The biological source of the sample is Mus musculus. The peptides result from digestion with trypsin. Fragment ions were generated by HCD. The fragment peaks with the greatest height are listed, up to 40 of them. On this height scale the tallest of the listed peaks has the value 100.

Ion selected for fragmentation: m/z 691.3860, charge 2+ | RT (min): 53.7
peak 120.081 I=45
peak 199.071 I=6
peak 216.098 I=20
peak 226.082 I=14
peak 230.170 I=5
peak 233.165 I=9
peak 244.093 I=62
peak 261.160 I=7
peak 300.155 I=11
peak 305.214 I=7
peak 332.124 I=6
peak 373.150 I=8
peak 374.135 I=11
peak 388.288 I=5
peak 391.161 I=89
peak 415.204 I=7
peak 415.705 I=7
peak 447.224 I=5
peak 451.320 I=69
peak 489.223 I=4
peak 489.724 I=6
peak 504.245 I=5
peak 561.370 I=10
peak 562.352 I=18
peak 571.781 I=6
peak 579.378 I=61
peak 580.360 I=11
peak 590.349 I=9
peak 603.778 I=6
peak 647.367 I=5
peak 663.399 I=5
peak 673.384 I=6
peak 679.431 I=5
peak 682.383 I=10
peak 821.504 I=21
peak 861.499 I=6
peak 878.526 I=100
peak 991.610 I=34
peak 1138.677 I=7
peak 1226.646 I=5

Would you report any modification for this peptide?
Yes, the peptide has a TMTpro tag on K9.

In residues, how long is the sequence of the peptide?
9 amino acid residues.

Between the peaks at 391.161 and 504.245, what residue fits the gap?
Subtraction gives 113.084, which matches the residue mass of leucine or isoleucine (L/I) (113.084).

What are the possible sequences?
NEFLGELQK[TMTpro], confident, 99%

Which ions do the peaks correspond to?
120.081 = immonium F | 216.098 = a2 | 226.082 = b2-H2O | 233.165 = internal FL-CO | 244.093 = b2 | 261.160 = internal FL | 300.155 = internal LGE | 305.214 = tag ion | 373.150 = b3-H2O | 374.135 = b3-NH3 | 391.161 = b3 | 447.224 = internal EFLG | 451.320 = y1 | 504.245 = b4 | 561.370 = y2-H2O | 562.352 = y2-NH3 | 579.378 = y2 | 682.383 = precursor-H2O++ | 821.504 = y4 | 861.499 = y5-NH3 | 878.526 = y5 | 991.610 = y6 | 1138.677 = y7

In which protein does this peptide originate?
Septin-6 (Septin6, Q9R1T4), residues 329 to 337; it is shared, with other genes numbering 1.

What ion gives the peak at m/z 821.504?
Ion y4 is the peak at m/z 821.504: the last 4 residues (ELQK), charge 1+.

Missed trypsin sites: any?
None.